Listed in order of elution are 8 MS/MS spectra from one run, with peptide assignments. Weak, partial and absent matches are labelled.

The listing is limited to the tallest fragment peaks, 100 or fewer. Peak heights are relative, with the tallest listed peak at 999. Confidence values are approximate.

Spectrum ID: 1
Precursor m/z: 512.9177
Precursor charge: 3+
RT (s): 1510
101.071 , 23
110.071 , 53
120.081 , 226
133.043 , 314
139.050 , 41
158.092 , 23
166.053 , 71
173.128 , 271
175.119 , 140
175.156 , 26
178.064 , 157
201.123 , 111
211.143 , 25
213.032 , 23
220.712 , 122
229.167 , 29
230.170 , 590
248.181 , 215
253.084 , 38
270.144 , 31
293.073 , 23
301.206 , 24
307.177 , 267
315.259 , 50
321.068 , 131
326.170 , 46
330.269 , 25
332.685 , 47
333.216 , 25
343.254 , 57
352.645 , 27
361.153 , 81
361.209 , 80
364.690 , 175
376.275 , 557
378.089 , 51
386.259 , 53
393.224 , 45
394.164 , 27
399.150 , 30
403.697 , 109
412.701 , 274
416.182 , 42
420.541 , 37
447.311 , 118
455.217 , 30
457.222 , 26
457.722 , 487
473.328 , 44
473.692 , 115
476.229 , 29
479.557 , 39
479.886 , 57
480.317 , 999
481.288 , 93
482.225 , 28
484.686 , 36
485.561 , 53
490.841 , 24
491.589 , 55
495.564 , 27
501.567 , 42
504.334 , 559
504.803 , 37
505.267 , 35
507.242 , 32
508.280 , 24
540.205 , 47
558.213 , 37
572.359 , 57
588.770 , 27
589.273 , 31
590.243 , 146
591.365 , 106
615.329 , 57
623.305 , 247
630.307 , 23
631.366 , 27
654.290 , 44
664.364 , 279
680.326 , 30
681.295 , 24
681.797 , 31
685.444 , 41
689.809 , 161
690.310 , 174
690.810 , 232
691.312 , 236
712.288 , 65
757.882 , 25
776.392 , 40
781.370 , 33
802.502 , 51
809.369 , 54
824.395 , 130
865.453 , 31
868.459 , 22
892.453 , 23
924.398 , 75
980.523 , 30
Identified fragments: y1 (376.275), y2 (504.334), y3 (591.365), y4 2+ (364.690), y6 2+ (457.722), y8 2+ (588.770), b1 (361.209), b2 (508.280), b3 (623.305), b4 (680.326), b5 (809.369), a1 (333.216), a5 (781.370), p-NH3 3+ (507.242), Imm-Q (101.071), Imm-F (120.081), tag ion (230.170), y8 2+ M+1 (589.273)
Sequence: (tmt)-MFDGEDSQK(tmt) and a sodium ion in place of a proton (+21.982 Da), position not fixed by the fragments
Match confidence: 90%
Protein match: Glycine betaine/L-proline ABC transporter substrate-binding protein ProX (proX, A0A6P1ZF96)

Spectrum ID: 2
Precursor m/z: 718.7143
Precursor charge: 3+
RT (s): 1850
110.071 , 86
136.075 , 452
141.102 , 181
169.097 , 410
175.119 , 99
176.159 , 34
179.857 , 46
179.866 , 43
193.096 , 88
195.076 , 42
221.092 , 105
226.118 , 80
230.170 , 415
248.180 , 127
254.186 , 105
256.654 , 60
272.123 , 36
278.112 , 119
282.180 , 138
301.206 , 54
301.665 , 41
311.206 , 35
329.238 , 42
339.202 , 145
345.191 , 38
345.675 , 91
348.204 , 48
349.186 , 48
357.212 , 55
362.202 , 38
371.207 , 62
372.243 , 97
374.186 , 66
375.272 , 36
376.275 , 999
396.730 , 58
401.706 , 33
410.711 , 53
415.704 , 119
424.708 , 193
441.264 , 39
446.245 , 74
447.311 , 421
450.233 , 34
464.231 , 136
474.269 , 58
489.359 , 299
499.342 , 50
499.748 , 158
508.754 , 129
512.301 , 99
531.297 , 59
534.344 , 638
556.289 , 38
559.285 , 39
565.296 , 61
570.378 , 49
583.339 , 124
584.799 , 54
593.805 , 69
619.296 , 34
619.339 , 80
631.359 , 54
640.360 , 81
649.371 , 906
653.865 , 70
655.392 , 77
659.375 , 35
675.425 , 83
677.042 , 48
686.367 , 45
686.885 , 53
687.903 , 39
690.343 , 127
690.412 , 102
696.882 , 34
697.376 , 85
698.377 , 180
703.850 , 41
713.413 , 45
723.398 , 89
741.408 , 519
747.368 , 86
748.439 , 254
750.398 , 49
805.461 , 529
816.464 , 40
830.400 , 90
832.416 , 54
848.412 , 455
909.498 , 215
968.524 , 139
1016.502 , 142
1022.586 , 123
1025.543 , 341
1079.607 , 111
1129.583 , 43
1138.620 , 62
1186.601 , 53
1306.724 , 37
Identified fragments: no assignments
Sequence: no confident match

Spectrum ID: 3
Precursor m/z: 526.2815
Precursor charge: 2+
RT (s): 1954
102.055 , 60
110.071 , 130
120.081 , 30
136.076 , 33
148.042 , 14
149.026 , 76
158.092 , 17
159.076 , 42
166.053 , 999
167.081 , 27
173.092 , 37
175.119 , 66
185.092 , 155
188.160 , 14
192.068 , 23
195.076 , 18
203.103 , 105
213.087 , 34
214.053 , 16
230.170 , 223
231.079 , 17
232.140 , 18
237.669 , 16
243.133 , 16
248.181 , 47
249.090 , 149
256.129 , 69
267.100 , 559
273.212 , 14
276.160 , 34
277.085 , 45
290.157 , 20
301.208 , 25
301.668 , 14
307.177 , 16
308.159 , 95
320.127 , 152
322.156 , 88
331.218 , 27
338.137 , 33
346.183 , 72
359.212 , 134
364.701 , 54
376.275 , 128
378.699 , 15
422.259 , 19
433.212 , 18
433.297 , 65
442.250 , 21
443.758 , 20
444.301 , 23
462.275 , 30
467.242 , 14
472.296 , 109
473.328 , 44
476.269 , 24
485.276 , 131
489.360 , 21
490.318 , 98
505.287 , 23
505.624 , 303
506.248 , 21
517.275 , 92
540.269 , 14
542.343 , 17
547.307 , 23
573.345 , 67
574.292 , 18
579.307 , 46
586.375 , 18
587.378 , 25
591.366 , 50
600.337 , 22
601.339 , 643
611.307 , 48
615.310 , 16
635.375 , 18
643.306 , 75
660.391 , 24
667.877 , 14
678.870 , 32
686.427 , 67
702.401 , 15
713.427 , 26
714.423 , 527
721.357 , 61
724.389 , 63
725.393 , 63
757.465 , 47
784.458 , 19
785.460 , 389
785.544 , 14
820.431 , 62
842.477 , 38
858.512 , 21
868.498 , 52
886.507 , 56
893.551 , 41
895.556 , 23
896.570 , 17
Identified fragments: y1 (166.053), y2 (267.100), y3 (338.137), b1 (359.212), b2 (472.296), b3 (601.339), b4 (714.423), b5 (785.460), b6 (886.507), y1-H2O (148.042), y2-CH4SO (203.103), y2-H2O (249.090), y3-H2O (320.127), y4-H2O (433.212), b6-H2O (868.498), a1 (331.218), a2 (444.301), a3 (573.345), a4 (686.427), a5 (757.465), a6 (858.512), p-H2O 2+ (517.275), internal AT (173.092), internal LE (243.133), Imm-E (102.055), tag ion (230.170)
Sequence: (tmt)-ELELATM(ox)
Match confidence: 99%
Explained intensity: 59%
Protein match: Lon protease (lon, A0A6P1ZFG2)

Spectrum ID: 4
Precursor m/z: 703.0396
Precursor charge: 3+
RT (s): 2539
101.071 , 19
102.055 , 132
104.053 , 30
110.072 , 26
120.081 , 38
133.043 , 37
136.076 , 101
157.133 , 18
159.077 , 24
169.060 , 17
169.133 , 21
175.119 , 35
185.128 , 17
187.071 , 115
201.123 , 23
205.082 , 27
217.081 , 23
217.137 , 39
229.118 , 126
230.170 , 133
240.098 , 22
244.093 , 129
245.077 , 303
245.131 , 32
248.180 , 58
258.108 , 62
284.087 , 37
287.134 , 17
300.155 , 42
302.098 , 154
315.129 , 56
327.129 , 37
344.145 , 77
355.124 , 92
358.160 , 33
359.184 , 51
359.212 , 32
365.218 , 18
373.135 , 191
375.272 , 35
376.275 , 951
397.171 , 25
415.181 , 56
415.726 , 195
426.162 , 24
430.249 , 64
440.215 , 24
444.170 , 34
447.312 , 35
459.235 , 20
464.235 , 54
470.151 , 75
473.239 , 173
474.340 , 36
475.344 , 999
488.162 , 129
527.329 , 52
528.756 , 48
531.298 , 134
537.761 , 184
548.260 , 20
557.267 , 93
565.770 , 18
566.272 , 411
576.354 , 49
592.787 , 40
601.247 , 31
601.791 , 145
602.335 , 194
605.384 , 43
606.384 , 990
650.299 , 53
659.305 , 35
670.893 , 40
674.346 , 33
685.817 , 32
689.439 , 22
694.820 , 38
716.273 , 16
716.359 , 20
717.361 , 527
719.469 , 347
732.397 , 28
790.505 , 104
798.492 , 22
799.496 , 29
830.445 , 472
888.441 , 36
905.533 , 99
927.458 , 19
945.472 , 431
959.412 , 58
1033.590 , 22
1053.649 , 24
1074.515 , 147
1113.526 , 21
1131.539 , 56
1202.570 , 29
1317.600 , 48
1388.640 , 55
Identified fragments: y1 (376.275), y2 (475.344), y3 (606.384), y4 (719.469), y5 (790.505), y6 (905.533), y8 (1033.590), b1 (359.212), b2 (430.249), b3 (531.298), b4 (602.335), b5 (717.361), b6 (830.445), b7 (945.472), b8 (1074.515), b9 (1131.539), b10 (1202.570), b11 (1317.600), b12 (1388.640), b7-H2O (927.458), b9-H2O (1113.526), internal AL-CO (157.133), internal AD-CO (159.077), internal AL (185.128), internal AD (187.071), internal DL-CO (201.123), internal DE-CO (217.081), internal LM-CO (217.137), internal DL (229.118), internal EGA-H2O (240.098), internal GAD (244.093), internal DE (245.077), internal LM (245.131), internal EGA (258.108), internal DEG-H2O (284.087), internal ADL (300.155), internal DEG (302.098), internal GADA (315.129), internal DLD (344.145), internal LDE (358.160), internal DEGA (373.135), internal ADLD (415.181), Imm-E (102.055), Imm-M (104.053), tag ion (230.170)
Sequence: (tmt)-EATADLDEGADALMVK(tmt)
Match confidence: 99%
Explained intensity: 71%
Protein match: Delta-aminolevulinic acid dehydratase (hemB, A0A6P1ZKU2)

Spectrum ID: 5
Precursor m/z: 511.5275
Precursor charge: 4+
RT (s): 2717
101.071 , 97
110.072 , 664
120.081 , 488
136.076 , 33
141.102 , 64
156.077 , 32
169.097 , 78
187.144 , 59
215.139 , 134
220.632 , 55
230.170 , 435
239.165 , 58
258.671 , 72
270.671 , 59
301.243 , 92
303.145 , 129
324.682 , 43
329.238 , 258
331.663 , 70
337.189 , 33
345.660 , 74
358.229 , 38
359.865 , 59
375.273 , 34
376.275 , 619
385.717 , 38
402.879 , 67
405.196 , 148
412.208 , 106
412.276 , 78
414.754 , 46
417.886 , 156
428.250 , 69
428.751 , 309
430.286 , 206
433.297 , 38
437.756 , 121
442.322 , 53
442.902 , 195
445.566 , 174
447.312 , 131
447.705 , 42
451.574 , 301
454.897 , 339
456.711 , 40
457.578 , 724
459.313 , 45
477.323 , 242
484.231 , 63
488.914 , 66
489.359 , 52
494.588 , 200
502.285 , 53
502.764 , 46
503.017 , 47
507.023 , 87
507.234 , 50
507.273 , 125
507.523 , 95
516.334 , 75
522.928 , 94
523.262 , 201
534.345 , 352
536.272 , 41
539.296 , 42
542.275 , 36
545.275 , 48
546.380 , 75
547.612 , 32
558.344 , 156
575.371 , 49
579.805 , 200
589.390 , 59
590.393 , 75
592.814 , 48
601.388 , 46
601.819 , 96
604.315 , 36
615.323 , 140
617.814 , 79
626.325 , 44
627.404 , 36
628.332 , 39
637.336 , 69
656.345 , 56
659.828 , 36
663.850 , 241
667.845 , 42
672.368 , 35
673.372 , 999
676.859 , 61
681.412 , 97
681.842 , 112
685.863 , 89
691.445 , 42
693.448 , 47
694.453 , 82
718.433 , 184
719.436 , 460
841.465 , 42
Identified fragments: y1 (376.275), y2 (477.323), y2 2+ (239.165), y3 (534.345), y4 (681.412), y7 2+ (545.275), y8 2+ (601.819), y9 2+ (637.336), y10 2+ (685.863), b1 (329.238), b2 (430.286), b3 (558.344), b4 (673.372), b6 (841.465), y2-H2O (459.313), y3-H2O (516.334), y3-H2O 2+ (258.671), y7-H2O 2+ (536.272), y8-H2O 2+ (592.814), y9-H2O 2+ (628.332), y10-H2O 2+ (676.859), b2-H2O (412.276), b4-NH3 (656.345), a1 (301.243), p-H2O 4+ (507.023), p-NH3 4+ (507.273), Imm-Q (101.071), Imm-F (120.081), tag ion (230.170), p-NH3 4+ M+1 (507.523)
Sequence: (tmt)-VTQDPAILEQFGTK(tmt) with a calcium ion in place of two protons (+37.947 Da); the site is not settled
Match confidence: 90%
Protein match: Nitroreductase domain-containing protein (DQK91_16410, A0A6P1ZDI9)

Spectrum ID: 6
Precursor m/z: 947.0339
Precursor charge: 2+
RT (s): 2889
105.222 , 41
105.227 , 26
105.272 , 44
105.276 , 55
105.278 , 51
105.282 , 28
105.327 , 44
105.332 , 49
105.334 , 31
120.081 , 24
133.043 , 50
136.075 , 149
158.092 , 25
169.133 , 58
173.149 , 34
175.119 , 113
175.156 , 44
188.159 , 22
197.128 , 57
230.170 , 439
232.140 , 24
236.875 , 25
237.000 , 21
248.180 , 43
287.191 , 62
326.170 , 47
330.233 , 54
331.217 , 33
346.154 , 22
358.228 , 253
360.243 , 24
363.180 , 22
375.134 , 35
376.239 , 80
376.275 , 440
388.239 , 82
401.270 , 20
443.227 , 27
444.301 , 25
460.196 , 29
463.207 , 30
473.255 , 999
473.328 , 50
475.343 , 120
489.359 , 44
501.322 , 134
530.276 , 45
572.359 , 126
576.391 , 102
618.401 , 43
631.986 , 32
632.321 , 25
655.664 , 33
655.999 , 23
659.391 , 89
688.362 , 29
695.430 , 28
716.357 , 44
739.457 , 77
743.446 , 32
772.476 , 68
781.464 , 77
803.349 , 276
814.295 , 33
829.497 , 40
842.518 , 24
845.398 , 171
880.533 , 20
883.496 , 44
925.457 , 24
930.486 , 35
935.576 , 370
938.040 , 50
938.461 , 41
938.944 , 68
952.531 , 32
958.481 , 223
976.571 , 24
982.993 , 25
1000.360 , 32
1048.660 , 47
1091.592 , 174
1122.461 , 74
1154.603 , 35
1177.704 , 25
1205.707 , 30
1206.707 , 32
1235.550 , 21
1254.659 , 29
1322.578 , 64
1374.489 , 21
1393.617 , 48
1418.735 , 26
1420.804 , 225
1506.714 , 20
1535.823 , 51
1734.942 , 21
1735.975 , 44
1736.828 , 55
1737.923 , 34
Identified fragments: y1 (376.275), y2 (475.343), y3 (576.391), y4 (739.457), y6 (935.576), y7 (1048.660), y8 (1177.704), y10 (1420.804), y11 (1535.823), b1 (358.228), b2 (473.255), b3 (530.276), b4 (716.357), b5 (845.398), b6 (958.481), b8 (1154.603), a1 (330.233), a4 (688.362), a6 (930.486), internal PV-CO (169.133), internal PV (197.128), Imm-Y (136.075), tag ion (230.170)
Sequence: (tmt)-QN(deam)GWEIPVYTVK(tmt)
Match confidence: 99%
Explained intensity: 53%
Protein match: L-glutamate gamma-semialdehyde dehydrogenase (pruA, A0A6P1ZER8)

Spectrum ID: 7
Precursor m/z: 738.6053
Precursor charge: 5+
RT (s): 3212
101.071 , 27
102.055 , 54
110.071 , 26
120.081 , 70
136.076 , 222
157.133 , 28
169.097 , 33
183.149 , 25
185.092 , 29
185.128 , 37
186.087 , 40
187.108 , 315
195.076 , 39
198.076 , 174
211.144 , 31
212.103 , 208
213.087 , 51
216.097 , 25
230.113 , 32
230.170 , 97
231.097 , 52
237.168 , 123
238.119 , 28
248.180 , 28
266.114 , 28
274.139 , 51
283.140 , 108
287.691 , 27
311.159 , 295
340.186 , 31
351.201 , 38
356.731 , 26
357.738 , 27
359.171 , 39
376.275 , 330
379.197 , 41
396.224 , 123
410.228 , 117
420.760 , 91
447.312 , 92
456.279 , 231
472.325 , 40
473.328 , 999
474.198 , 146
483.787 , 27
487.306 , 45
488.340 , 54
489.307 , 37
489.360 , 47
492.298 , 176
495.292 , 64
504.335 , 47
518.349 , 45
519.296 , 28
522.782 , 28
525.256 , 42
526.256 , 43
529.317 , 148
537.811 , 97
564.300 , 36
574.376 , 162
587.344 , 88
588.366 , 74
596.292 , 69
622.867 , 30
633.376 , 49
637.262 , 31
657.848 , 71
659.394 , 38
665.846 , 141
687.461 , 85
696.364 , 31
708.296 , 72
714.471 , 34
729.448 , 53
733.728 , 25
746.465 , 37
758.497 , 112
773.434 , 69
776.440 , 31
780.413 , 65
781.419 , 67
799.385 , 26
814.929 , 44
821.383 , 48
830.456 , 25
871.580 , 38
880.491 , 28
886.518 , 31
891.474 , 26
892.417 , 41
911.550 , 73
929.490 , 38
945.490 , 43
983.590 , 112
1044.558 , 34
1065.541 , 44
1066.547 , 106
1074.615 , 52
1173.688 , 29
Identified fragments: y1 (376.275), y2 (473.328), y2 2+ (237.168), y3 (574.376), y3 2+ (287.691), y4 (687.461), y5 (758.497), y6 (871.580), b2 (212.103), b3 (283.140), b4 (396.224), b5 (495.292), b7 (983.590), b7 2+ (492.298), b12 2+ (776.440), y12-NH3 2+ (781.419), b2-NH3 (195.076), b3-NH3 (266.114), b4-NH3 (379.197), b7-NH3 2+ (483.787), b9-H2O 2+ (588.366), internal AL-CO (157.133), internal PA (169.097), internal PI-CO (183.149), internal AL (185.128), internal PI (211.144), internal ET-H2O (213.087), internal TQ (230.113), internal ET (231.097), internal PIE (340.186), internal PNF (359.171), internal PNFD (474.198), internal MK(tmt) (489.307), internal PNFDY (637.262), internal PNFDYA (708.296), Imm-Q (101.071), Imm-E (102.055), Imm-F (120.081), Imm-Y (136.076), tag ion (230.170)
Sequence: NPALVMK(tmt)PIETQTETEVPNFDYAIALTPK(tmt)
Match confidence: 90%
Explained intensity: 52%
Protein match: Pyruvate:ferredoxin oxidoreductase (nifJ, A0ABX6NC80)

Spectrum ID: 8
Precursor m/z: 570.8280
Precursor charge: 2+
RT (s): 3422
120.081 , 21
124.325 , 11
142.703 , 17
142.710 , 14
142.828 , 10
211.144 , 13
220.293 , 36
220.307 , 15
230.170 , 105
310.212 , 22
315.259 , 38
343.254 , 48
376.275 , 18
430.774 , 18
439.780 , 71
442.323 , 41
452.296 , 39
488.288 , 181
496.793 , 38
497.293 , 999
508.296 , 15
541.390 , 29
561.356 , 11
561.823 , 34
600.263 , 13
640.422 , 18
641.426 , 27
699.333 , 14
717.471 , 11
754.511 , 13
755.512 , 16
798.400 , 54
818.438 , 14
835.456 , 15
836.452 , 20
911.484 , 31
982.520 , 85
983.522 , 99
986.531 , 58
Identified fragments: y5 (600.263), y6 (699.333), y7 (798.400), b1 (343.254), b2 (442.323), b3 (541.390), a1 (315.259), p-H2O 2+ (561.823), Imm-F (120.081), tag ion (230.170)
Sequence: (tmt)-IVVPISDF, carrying a sodium ion in place of a proton (+21.982 Da) at an undetermined site
Match confidence: 40%

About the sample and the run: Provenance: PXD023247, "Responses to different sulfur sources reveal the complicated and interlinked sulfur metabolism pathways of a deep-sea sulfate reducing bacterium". Biological source: Oceanidesulfovibrio marinus. The sample: run type: fraction series; strain: CS1; material: cells. Digestion of the proteins employed trypsin. Setup: Q Exactive Plus, HCD.